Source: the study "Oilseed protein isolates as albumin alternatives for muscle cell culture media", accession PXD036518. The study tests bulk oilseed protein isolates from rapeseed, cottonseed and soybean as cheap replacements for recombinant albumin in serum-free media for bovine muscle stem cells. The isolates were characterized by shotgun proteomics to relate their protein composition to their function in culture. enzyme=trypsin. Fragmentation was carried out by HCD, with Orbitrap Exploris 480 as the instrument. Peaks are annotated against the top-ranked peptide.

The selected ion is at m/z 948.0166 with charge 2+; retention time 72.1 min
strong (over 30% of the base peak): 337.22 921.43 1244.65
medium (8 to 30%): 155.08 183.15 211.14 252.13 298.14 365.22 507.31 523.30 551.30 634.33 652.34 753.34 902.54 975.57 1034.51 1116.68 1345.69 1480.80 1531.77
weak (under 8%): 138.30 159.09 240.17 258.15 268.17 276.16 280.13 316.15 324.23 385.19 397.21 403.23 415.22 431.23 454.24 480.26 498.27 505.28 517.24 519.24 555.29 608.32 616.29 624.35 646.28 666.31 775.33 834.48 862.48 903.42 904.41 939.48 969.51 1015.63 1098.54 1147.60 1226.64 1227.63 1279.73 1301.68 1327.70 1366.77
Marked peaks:
b3-H2O	298.14
b3	316.15
b4-H2O	397.21
b4	415.22
b6	616.29
y7	902.54
y8	1015.63
y9	1116.68
y10	1279.73
y11	1366.77
y12	1480.80
Rank 1: [Formyl]-VTSVNSYTLPILQYIR
Assignment confidence: outside chance, 35%